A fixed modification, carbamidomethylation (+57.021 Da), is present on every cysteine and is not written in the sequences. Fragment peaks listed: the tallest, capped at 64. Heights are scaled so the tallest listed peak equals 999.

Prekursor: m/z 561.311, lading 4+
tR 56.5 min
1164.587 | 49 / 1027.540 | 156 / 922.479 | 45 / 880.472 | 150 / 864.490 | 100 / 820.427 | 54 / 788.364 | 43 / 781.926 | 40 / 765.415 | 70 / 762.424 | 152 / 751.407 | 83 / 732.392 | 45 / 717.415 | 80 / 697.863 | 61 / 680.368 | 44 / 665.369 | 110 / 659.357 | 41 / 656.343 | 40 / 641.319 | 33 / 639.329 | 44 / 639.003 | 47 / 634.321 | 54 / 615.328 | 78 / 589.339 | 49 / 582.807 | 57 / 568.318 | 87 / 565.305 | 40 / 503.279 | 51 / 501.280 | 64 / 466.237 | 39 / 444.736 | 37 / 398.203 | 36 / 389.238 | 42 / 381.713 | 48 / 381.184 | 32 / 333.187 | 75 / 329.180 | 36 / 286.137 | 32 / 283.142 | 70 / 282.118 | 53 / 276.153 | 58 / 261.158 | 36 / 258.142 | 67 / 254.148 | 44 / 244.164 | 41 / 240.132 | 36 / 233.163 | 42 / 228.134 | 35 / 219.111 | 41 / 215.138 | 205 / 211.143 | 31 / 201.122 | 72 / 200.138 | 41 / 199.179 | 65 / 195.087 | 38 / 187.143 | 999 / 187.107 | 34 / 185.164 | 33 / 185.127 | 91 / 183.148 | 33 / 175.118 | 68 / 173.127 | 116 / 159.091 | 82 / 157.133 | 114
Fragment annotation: 157.133 internal LA-CO, 185.127 internal LA, 187.107 internal VS, 187.143 a2, 195.087 internal GH, 200.138 internal LN-CO, 215.138 b2, 228.134 internal LN, 258.142 y2-H2O, 276.153 y2, 282.118 internal SGH, 329.180 internal TLN, 381.184 internal SGHV, 389.238 y3, 503.279 y4, 582.807 y9++, 615.328 y16+++, 639.003 y17+++, 680.368 b7, 717.415 y6, 732.392 y12++, 781.926 y13++, 880.472 y7, 922.479 y16++, 1027.540 y8, 1164.587 y9
Candidate: TLLASGHVSVLHFYTLNLEK
Certainty: 0.99
PTMs: none
Elemental formula: C104H164N26O29
Theoretical neutral mass: 2241.2158 Da
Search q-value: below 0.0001
From protein: Uncharacterized protein (PHATRDRAFT_30471, B7GB47)
Measured neutral mass: 2241.215 Da
Residues whose order the peaks leave open: T1-L2, S5-H7, S9-L11, T15-L16, E19-K20

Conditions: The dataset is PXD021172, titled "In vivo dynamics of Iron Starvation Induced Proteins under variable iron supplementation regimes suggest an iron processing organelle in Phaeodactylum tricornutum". This sample is of Phaeodactylum tricornutum origin. The sample: material: cells. Cleaved with trypsin. Acquisition instrument: Q Exactive Plus.